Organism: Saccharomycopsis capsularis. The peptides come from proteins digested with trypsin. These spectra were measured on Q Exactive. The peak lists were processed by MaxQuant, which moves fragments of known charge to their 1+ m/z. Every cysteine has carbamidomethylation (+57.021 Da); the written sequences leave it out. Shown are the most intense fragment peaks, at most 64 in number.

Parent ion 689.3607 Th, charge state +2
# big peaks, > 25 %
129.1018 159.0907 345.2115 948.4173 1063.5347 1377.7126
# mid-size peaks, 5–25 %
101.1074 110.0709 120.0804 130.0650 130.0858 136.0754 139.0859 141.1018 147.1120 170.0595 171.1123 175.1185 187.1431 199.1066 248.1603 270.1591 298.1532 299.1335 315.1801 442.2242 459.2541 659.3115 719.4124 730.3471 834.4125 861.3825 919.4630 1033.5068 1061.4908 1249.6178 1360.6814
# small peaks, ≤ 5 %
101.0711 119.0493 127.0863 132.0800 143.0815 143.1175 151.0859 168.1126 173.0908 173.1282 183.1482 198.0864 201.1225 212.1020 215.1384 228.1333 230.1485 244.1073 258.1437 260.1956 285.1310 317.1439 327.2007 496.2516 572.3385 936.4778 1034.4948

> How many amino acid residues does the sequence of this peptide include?
It contains 12 residues.

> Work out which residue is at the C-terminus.
Lysine, written K.

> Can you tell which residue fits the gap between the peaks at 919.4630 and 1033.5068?
Taking the difference yields 114.0438, in agreement with asparagine (N), residue mass 114.0429.

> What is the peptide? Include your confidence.
KWGATDFINPTK 0.99

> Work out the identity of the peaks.
a1: 101.1074
Imm-F: 120.0804
y1-18: 129.1018
y1-17: 130.0858
y1: 147.1120
Imm-W: 159.0907
int(PT-28): 171.1123
int(AT): 173.0908
int(PT): 199.1066
int(NP): 212.1020
int(IN): 228.1333
y2-18: 230.1485
int(WG): 244.1073
y2: 248.1603
b2-17: 298.1532
b2: 315.1801
y3-18: 327.2007
y3: 345.2115
y4-17: 442.2242
y4: 459.2541
y5: 572.3385
b6: 659.3115
y6: 719.4124
b8: 919.4630
b9: 1033.5068
y10: 1063.5347
y11: 1249.6178
p: 1377.7126

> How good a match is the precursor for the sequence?
The m/z calculates to 689.3617, so the error is -1.5 ppm.

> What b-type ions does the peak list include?
b2, b6, b8 and b9.

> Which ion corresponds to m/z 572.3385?
Ion y5 is the peak at m/z 572.3385: the last 5 residues (INPTK), charge 1+.

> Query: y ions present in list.
y1, y2, y3, y4, y5, y6, y10 and y11.